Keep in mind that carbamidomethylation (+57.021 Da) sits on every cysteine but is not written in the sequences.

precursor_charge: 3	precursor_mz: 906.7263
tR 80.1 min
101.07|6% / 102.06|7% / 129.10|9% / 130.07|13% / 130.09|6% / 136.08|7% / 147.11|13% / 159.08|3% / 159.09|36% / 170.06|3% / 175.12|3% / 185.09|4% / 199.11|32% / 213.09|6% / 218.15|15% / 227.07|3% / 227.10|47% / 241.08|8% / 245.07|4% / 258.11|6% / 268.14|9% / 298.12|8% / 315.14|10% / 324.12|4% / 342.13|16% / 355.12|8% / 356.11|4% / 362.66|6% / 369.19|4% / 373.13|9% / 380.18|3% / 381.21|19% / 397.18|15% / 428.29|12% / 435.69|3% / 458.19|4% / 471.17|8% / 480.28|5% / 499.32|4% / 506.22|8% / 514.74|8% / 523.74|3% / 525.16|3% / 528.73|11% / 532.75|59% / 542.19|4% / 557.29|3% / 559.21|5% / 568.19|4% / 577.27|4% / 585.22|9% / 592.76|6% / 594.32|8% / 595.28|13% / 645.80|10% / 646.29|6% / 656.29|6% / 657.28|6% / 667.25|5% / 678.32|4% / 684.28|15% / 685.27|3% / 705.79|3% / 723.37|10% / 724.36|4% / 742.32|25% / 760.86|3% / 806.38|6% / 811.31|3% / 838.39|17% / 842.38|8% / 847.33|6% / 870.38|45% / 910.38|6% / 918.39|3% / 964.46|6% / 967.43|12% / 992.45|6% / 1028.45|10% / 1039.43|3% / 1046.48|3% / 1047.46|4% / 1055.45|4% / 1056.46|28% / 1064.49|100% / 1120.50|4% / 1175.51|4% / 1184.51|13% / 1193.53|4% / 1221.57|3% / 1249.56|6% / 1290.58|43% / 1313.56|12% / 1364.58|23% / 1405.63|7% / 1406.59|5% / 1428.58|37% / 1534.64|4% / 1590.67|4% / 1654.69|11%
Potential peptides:
1. [Gln->pyro-Glu]-QREPTM[Oxidation]QWQEDPEPEDENVYAK, probability 0.99
PTMs: cyclisation to pyroglutamate on the N-terminus and oxidation on M6
Calculated monoisotopic mass: 2717.1551 Da
Precursor mass error: +0.7 ppm
Measured neutral mass: 2717.157 Da
Ion assignments: 1064.49 (y9+) | 532.75 (y9++) | 227.10 (internal-EP) | 870.38 (b7+) | 1290.58 (y11+) | 1428.58 (b11+) | 159.09 (imm(W)) | 199.11 (internal-PT) | 1056.46 (b8+) | 742.32 (b6+) | 1364.58 (b11-CH4SO+) | 381.21 (y3+) | 838.39 (y7+) | 342.13 (internal-EDP) | 218.15 (y2+) | 684.28 (internal-PEDENV) | 397.18 (b3+) | 147.11 (y1+) | 1184.51 (b9+) | 595.28 (b5+) | 1313.56 (b10+) | 967.43 (y8+) | 1654.69 (b13+) | 528.73 (b8++) | 315.14 (internal-QW) | 645.80 (y11++) | 723.37 (y6+) | 1028.45 (a8+) | 129.10 (y1-H2O+) | 585.22 (internal-PEDEN) | 268.14 (b2+) | 373.13 (internal-QED) | 355.12 (internal-QED-H2O) | 506.22 (internal-ENVY) | 842.38 (a7+) | 594.32 (y5+) | 471.17 (internal-EDPE) | 136.08 (imm(Y)) | 102.06 (imm(E)) | 1249.56 (b10-CH4SO+) | 213.09 (internal-DP) | 101.07 (imm(Q)) | 130.09 (y1-NH3+) | 657.28 (b10++) | 258.11 (internal-QE) | 362.66 (b6-H2O++) | 992.45 (b8-CH4SO+) | 806.38 (b7-CH4SO+) | 592.76 (b9++) | 480.28 (y4+) | 559.21 (internal-WQED) | 577.27 (b5-H2O+) | 369.19 (a3+) | 1193.53 (y10+) | 1590.67 (b13-CH4SO+) | 324.12 (internal-EDP-H2O) | 1534.64 (y13+) | 185.09 (internal-DP-CO) | 1175.51 (y10-H2O+) | 458.19 (internal-DENV) | 1047.46 (y9-NH3+) | 245.07 (internal-ED) | 678.32 (b6-CH4SO+) | 435.69 (b7++) | 1039.43 (b8-NH3+) | 227.07 (internal-ED-H2O) | 1046.48 (y9-H2O+) | 523.74 (y9-H2O++) | 705.79 (b11-H2O++)

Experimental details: The sample is from Mus musculus. The sample: genotype: wild type; material: skeletal muscle; extract: integral membrane fraction (carbonate-extracted); time: adult. Proteolysis was carried out with trypsin.